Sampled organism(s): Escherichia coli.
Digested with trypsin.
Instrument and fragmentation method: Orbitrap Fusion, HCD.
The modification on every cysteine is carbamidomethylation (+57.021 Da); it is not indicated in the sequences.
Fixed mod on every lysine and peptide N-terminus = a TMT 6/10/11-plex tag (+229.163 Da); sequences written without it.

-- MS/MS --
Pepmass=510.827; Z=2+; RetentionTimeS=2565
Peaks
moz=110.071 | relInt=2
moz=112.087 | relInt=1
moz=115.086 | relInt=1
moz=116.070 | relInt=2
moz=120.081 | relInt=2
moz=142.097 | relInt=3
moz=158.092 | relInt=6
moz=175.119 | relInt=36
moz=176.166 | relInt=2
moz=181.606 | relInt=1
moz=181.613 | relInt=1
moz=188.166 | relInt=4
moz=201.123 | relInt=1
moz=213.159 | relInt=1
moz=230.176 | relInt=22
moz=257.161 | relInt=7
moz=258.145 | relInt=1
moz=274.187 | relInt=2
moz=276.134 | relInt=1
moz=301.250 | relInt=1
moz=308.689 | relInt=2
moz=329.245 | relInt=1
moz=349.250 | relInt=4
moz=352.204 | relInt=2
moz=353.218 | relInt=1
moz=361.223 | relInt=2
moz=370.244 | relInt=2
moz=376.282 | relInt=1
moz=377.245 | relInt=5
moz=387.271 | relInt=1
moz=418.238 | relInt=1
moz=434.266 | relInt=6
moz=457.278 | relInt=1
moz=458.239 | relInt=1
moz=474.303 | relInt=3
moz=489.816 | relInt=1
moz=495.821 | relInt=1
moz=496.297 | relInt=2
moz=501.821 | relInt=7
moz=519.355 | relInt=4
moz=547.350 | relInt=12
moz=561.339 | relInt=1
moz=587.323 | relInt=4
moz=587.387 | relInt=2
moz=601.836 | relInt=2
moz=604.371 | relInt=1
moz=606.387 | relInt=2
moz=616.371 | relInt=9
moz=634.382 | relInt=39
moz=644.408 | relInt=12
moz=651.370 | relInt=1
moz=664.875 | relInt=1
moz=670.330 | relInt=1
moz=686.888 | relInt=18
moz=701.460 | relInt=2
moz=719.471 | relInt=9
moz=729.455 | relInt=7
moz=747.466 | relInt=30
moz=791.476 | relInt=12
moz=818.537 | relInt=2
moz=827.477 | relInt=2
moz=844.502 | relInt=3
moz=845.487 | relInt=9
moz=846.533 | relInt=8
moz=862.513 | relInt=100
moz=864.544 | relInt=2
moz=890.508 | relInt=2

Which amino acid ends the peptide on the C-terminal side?
Arginine, i.e. R.

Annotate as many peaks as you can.
112.09: Imm-R-NH3
120.08: Imm-F
158.09: y1-NH3
175.12: y1
201.12: int. LS
213.16: int. LV
257.16: y2-NH3
258.15: int. GLS
274.19: y2
349.25: a1
370.24: y3-NH3
377.25: b1
387.27: y3
434.27: b2
457.28: y4-NH3
474.30: y4
501.82: precursor-H2O²⁺
519.36: a3
547.35: b3
587.39: y5
606.39: a4
616.37: b4-H2O
634.38: b4
644.41: y6
719.47: a5
729.46: b5-H2O
747.47: b5
818.54: a6
846.53: b6

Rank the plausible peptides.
{"FGLSLVR": "fairly high, 95%"}

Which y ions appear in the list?
y1, y2, y3, y4, y5 and y6.